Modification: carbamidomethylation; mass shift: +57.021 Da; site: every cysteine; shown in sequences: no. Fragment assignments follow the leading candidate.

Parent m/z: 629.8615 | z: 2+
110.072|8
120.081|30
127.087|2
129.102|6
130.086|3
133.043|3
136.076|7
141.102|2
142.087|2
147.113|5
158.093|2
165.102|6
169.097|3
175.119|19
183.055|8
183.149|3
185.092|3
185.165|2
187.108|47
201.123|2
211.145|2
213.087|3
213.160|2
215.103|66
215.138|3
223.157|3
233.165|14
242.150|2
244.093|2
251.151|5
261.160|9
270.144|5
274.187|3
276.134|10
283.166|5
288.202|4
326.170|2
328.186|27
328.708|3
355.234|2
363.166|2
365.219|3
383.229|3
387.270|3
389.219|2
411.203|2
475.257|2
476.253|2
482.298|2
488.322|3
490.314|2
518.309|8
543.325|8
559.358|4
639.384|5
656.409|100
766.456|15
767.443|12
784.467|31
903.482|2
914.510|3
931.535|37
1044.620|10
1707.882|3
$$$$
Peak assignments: y1 at 175.119, y2 at 274.187, y3 at 387.270, y4 at 488.322, y5 at 559.358, y6 at 656.409, y6²⁺ at 328.708, y7 at 784.467, y8 at 931.535, y9 at 1044.620, b2 at 215.103, b3 at 328.186, b4 at 475.257, y1-NH3 at 158.093, y6-NH3 at 639.384, y7-H2O at 766.456, y7-NH3 at 767.443, y8-NH3 at 914.510, a2 at 187.108, int. PA-CO at 141.102, int. PA at 169.097, int. VL-CO at 185.165, int. VL at 213.160, int. TI at 215.138, int. LF-CO at 233.165, int. LF at 261.160, int. PAT at 270.144, int. FQ at 276.134, int. PATI at 383.229, int. LFQ at 389.219, int. PATIV at 482.298, F immonium at 120.081
Matches:
* DVLFQPATIVR [very high]
Modifications: none
Calculated monoisotopic mass: 1257.7081 Da
Intensity explained: 80%
Bond coverage: 9 of 10
Neutral mass: 1257.708 Da

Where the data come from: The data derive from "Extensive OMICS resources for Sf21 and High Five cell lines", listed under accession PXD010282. Species in the dataset: Spodoptera frugiperda and Trichoplusia ni. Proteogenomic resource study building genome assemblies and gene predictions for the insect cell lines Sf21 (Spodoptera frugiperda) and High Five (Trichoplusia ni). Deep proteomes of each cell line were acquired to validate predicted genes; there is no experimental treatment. Sample details: strain: Sf21; material: cells; extract: tryptic peptides, high pH reversed-phase prefractionated; method: MaxQuant Andromeda peak list, HCD FTMS. Enzyme used for proteolysis: trypsin. Fragment m/z values are singly charged equivalents where a charge could be assigned, and as recorded otherwise.